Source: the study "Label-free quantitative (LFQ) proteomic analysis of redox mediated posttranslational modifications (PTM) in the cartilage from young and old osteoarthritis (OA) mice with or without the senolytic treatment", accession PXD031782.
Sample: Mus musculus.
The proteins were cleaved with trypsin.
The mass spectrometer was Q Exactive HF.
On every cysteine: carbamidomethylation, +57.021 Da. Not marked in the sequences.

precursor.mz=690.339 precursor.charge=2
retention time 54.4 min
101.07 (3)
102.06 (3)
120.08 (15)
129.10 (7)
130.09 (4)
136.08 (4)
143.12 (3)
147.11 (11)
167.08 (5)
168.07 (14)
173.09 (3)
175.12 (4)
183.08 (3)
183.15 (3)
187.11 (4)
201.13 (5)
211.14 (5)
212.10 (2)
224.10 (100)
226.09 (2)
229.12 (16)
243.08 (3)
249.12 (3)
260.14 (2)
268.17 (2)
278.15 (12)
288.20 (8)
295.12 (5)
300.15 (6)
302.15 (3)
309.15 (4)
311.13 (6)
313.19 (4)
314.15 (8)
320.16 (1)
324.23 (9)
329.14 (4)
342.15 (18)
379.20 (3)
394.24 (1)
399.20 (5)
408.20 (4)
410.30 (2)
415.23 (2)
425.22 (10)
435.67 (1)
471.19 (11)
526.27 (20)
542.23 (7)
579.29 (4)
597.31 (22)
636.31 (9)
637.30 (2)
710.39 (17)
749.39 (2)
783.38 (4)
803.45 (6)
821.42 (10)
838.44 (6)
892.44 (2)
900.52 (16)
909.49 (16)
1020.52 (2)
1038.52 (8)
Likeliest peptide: (pyro)-QMVEAQLATFMK
Conf.: 99%
Formula: C61H98N14O18S2 | Theoretical neutral mass: 1378.6625 Da | Intensity explained: 54% | Bonds covered: 10 of 11 | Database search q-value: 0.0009 | Species: Mus musculus | Measured neutral mass: 1378.663 Da | Residues whose order the peaks leave open: Q1-M2
Assignments:
y(5): 597.31
y(4): 526.27
b(3): 342.15
y(6): 710.39
internal VE: 229.12
y(8): 909.49
immonium F: 120.08
y(2): 278.15
y(1): 147.11
b(4): 471.19
y(3): 425.22
y(7)-NH3: 821.42
y(9): 1038.52
a(3): 314.15
y(1)-H2O: 129.10
b(5): 542.23
y(7): 838.44
internal EAQ-H2O: 311.13
internal VEA: 300.15
internal AQL: 313.19
y(1)-NH3: 130.09
y(3)-NH3: 408.20
internal EAQ: 329.14
y(5)-H2O: 579.29
b(7): 783.38
internal AT: 173.09
b(2): 243.08
internal ATF-H2O: 302.15
immonium Q: 101.07
internal TF: 249.12
immonium E: 102.06
y(9)-H2O: 1020.52
y(2)-H2O: 260.14
internal ATF: 320.16